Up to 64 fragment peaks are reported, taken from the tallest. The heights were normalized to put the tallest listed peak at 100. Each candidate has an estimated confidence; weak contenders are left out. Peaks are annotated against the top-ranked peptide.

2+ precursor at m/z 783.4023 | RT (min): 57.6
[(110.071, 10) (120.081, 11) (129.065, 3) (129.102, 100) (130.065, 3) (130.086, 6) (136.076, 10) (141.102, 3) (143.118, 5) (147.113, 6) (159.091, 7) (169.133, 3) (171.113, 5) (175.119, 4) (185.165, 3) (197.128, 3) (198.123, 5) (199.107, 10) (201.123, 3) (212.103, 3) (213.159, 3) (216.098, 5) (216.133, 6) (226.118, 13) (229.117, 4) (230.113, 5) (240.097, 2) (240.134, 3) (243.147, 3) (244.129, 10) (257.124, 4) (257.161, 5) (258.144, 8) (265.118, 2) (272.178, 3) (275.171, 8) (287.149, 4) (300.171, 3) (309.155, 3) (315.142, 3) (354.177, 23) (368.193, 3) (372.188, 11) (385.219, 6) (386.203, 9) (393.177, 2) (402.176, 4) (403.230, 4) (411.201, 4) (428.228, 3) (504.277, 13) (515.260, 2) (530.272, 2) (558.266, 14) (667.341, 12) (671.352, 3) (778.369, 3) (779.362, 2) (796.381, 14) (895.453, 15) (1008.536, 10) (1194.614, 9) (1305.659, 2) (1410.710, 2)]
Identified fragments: a1 (129.10), b3-H2O (354.18), y7 (895.45), b4 (558.27), y6 (796.38), b2-H2O (226.12), y4 (504.28), y5 (667.34), b3 (372.19), imm Y (136.08), y8 (1008.54), b2 (244.13), y3-NH3 (386.20), y9 (1194.61), y2-NH3 (258.14), y2 (275.17), imm W (159.09), a2 (216.13), y3-H2O (385.22), y1 (147.11), y1-NH3 (130.09), int SQ (216.10), y2-H2O (257.16), int TQ (230.11), int VE (229.12), y3 (403.23), int SQW (402.18), int QQ (257.12), int QW-CO (287.15), int WL (300.17), int QW (315.14), int QWL (428.23), b5 (671.35), int LV-CO (185.17), y6-H2O (778.37), int LV (213.16), int VE-CO (201.12), int TQ-H2O (212.10), a4 (530.27), int YT (265.12), y6-NH3 (779.36), int SQWL (515.26), int YTQ (393.18)
Proposed sequence: [Carbamidomethyl]-VSQWLVEYTQQK, 0.75; or another sequence or form, 0.25

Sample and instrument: Sampled organism(s): Escherichia coli. Digestion was done with trypsin. Acquisition details: instrument Q Exactive, fragmentation HCD.